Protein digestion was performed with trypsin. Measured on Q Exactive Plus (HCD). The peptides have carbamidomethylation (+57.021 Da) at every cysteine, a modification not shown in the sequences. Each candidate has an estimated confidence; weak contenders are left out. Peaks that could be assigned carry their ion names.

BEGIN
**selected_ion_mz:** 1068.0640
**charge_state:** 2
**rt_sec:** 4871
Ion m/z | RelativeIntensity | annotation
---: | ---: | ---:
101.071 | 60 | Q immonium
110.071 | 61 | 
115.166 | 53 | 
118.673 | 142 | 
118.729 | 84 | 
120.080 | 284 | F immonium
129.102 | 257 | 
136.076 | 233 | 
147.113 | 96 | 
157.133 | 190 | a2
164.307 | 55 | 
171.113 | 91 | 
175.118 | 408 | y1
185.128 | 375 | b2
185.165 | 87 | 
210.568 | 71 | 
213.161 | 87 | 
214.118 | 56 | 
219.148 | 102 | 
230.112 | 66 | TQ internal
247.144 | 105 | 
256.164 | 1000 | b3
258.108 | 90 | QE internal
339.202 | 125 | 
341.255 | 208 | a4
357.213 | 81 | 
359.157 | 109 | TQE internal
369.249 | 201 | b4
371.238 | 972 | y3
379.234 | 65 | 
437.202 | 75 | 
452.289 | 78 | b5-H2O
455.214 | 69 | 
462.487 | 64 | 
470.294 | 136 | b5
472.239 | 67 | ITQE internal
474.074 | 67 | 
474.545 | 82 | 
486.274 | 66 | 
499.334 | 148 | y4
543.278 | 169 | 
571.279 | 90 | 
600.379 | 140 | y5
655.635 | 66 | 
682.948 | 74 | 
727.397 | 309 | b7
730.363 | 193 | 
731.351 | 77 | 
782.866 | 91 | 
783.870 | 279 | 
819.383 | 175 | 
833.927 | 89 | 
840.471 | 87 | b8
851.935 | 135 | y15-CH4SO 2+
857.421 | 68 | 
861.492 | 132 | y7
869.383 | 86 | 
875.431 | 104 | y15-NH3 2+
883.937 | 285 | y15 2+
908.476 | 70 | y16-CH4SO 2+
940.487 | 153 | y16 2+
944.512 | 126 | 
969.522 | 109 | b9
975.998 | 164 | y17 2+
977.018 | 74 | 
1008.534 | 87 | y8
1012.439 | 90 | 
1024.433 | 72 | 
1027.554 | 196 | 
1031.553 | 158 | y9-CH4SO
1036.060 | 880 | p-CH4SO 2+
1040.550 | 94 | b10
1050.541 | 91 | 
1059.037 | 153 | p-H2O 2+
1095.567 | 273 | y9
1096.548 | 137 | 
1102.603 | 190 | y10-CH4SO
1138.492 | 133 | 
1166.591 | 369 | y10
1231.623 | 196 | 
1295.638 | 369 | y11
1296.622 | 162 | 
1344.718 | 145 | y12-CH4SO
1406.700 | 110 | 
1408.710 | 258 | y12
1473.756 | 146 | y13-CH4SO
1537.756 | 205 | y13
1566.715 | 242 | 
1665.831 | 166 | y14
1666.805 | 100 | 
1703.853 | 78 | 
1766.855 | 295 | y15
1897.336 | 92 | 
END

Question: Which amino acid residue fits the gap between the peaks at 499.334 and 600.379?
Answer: The interval measures 101.045 and matches threonine (T), residue mass 101.048.

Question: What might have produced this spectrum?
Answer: ALAITQELEASM(+15.99)NFTKPVR
Conf.: 99%

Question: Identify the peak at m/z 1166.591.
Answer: The ion y10 gives the peak at m/z 1166.591; it corresponds to the last 10 residues (ASMNFTKPVR), charge 1+.